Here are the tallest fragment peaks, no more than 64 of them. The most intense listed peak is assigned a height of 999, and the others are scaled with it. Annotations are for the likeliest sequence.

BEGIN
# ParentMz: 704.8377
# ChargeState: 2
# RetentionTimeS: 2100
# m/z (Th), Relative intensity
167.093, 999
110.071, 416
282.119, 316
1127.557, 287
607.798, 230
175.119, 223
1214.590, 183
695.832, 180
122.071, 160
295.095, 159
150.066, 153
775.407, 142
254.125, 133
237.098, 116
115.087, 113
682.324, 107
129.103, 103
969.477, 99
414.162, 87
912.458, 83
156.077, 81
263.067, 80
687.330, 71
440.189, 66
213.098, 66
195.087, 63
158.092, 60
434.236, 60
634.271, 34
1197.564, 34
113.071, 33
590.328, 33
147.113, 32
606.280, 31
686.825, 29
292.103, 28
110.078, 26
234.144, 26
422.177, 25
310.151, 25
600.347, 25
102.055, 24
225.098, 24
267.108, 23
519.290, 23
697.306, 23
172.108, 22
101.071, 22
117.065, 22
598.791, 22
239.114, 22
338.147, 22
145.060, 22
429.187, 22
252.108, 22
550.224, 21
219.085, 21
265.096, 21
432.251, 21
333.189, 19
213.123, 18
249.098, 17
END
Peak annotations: 175.119: y1 +R, 432.251: y4 +SAV, 519.290: y5 +S, 590.328: y6 +A, 775.407: y8 +GQ, 912.458: y9 +H, 969.477: y10 +G, 1127.557: y12 +GT, 1214.590: y13 +S, 607.798: y13++, 195.087: b1 +(cam)-H, 282.119: b2 +S, 440.189: b4 +GT, 634.271: b6 +GH, 158.092: y1-NH3, 1197.564: y13-NH3, 598.791: y13-H2O++, 422.177: b4-H2O, 167.093: a1, 254.125: a2, 695.832: precursor-H2O++, 117.065: internal SG-CO, 145.060: internal SG, 252.108: internal GHG, 101.071: Imm-Q, 110.071: Imm-H
Top candidate: (cam)-HSGTGHGQASSAVR
Match confidence: 55%
Next best: H(cam)SGTGHGQASSAVR [35%]
Protein's organism: Homo sapiens; Observed mass: 1407.661 Da

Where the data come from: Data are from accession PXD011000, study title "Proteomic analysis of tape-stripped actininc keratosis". The sample derives from Homo sapiens. Conditions of this sample: material: skin stratum corneum (tape strip); clinical group: normal skin. Proteins were subjected to digestion with trypsin. The instrument in this experiment was Q Exactive; ions were fragmented by HCD.